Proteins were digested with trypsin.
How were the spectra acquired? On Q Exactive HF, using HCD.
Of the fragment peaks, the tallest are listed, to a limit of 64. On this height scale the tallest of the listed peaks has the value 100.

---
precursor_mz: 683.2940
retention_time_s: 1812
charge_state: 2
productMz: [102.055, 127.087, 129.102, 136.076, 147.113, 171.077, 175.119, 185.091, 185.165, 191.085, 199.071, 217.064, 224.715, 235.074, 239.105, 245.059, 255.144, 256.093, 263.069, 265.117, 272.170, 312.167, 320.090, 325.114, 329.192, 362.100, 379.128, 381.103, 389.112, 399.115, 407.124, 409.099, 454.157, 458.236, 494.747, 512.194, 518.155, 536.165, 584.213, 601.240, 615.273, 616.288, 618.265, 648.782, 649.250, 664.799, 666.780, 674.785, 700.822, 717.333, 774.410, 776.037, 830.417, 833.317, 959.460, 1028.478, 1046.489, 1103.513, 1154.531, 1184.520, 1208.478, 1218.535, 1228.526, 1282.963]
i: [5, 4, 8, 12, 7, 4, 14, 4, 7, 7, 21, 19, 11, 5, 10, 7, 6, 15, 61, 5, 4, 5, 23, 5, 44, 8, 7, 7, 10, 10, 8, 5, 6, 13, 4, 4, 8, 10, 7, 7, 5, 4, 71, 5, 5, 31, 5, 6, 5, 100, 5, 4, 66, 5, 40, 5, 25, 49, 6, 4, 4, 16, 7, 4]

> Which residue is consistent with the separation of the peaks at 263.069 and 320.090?
The difference is 57.021, which corresponds to glycine (G), residue mass 57.021.

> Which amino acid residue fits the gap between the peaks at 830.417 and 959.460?
The gap equals 129.043 and corresponds to glutamate (E), which has a residue mass of 129.043.

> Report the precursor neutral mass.
Neutral mass: 1364.573 Da; formula: (m/z − 1.00728) × 2.

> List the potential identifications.
M[Oxidation]DGSEIVC[Carbamidomethyl]EGPR, probability 99%

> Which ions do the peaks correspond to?
- 102.055: immonium E
- 175.119: y1
- 199.071: b2-CH4SO
- 235.074: a2
- 245.059: b2-H2O
- 255.144: y2-NH3
- 256.093: b3-CH4SO
- 263.069: b2
- 272.170: y2
- 312.167: y3-NH3
- 320.090: b3
- 329.192: y3
- 379.128: a4
- 389.112: b4-H2O
- 407.124: b4
- 458.236: y4
- 518.155: b5-H2O
- 536.165: b5
- 601.240: y5-NH3
- 618.265: y5
- 649.250: b6
- 717.333: y6
- 830.417: y7
- 959.460: y8
- 1028.478: y9-H2O
- 1046.489: y9
- 1103.513: y10
- 1218.535: y11

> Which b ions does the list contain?
b2, b3, b4, b5 and b6.

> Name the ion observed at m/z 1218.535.
The signal at m/z 1218.535 is annotated y11: the last 11 residues (DGSEIVCEGPR), charge 1+.

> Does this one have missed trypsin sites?
The peptide contains none.

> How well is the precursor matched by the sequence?
The error is +2.5 ppm relative to the theoretical m/z of 683.2923.